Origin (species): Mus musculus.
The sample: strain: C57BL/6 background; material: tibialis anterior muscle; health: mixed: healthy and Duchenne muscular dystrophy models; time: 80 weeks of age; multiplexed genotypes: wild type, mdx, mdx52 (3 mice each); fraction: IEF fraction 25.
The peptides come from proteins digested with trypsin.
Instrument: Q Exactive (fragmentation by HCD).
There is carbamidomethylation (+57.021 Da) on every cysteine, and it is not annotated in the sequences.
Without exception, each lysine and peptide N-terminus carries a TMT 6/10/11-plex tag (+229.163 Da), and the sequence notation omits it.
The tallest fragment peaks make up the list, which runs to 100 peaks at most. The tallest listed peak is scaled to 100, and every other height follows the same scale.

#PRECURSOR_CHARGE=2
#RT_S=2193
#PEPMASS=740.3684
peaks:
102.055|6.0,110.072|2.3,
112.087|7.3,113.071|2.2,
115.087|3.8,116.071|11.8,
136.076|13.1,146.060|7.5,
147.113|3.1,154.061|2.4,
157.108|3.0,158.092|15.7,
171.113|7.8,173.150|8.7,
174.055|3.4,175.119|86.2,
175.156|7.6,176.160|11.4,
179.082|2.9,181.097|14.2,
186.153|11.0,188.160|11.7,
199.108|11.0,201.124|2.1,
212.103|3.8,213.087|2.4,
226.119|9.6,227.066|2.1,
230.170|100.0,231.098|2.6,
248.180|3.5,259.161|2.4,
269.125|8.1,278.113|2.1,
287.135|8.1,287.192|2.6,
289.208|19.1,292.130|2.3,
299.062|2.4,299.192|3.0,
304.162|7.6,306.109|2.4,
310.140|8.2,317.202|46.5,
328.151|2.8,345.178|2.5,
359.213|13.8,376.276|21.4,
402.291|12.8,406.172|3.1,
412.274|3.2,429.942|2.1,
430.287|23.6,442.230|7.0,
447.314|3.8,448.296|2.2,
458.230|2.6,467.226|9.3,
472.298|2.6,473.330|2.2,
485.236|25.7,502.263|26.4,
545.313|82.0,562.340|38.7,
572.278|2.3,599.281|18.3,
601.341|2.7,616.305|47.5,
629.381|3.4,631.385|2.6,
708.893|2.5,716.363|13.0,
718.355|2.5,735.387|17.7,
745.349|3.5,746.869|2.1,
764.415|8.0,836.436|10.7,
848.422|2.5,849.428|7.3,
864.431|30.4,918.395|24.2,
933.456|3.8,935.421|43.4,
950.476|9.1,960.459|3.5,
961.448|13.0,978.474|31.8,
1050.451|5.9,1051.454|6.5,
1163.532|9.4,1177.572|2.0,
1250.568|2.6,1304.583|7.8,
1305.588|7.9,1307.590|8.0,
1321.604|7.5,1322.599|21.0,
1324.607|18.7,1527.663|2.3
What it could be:
1) SLDW(+3.99)ENPTER (90%)
Modified residues: oxidation to kynurenine on W4
Mass error: +1.2 ppm
Matched intensity: 68%
Bond coverage: 8 of 9
Protein match: Glycogen debranching enzyme (Agl, F8VPN4)
Precursor neutral mass: 1478.722 Da
Peak annotations: 175.119 y1, 304.162 y2, 502.263 y4, 616.305 y5, 745.349 y6, 935.421 y7, 1050.451 y8, 1163.532 y9, 317.202 b1, 430.287 b2, 545.313 b3, 735.387 b4, 864.431 b5, 978.474 b6, 157.108 y1-H2O, 158.092 y1-NH3, 287.135 y2-NH3, 485.236 y4-NH3, 599.281 y5-NH3, 918.395 y7-NH3, 412.274 b2-H2O, 960.459 b6-H2O, 961.448 b6-NH3, 289.208 a1, 402.291 a2, 836.436 a5, 950.476 a6, 171.113 int(PT-CO), 181.097 int(PT-H2O), 199.108 int(PT), 212.103 int(NP), 213.087 int(TE-H2O), 231.098 int(TE), 278.113 int(DW(+3.99)-CO), 306.109 int(DW(+3.99)), 310.140 int(PTE-H2O), 328.151 int(PTE), 102.055 immonium E, 112.087 immonium R-NH3, 230.170 intact tag, 1051.454 y8 isotope